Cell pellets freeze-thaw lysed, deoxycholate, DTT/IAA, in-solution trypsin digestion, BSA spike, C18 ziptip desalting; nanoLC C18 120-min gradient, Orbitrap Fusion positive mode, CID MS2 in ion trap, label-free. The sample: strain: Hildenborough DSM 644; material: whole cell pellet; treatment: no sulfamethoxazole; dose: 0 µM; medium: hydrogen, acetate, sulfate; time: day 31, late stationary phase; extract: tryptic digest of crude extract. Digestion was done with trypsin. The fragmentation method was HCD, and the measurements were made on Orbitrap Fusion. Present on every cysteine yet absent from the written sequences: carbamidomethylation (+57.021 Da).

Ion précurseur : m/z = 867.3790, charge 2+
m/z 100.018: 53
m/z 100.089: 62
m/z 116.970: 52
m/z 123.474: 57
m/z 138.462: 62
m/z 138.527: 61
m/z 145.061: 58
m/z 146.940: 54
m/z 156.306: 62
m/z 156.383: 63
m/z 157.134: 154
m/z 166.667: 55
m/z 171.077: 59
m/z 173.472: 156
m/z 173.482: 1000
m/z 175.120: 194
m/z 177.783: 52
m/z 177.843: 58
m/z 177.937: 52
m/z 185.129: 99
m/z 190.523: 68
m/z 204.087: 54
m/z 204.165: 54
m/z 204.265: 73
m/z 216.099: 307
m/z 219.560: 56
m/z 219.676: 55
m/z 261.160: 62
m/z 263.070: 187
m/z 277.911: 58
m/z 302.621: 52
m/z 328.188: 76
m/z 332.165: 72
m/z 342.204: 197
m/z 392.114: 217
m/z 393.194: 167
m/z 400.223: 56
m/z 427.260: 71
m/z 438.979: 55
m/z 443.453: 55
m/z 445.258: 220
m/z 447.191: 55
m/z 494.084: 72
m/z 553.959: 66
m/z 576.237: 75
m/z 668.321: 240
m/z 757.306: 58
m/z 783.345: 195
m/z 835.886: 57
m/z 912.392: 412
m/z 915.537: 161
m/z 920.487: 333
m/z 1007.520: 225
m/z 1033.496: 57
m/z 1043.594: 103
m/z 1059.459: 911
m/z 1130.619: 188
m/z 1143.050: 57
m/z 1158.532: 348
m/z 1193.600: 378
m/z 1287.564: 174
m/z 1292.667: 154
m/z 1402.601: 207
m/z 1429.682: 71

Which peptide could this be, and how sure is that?
AIM(ox)DEVFEDFQSMR 0.99

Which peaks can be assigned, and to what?
a2	157.134
y1	175.120
b2	185.129
b3	332.165
int M(ox)DE	392.114
y3	393.194
b4	447.191
b5	576.237
y5	668.321
y6	783.345
y7	912.392
y8	1059.459
y9	1158.532
y10	1287.564
y11	1402.601
Another precursor seems to contribute: IDIVVWSPEIATYAR (2+, m/z 866.97): b3 342.204, y8 920.487, y9 1007.520, y10 1193.600, y11 1292.667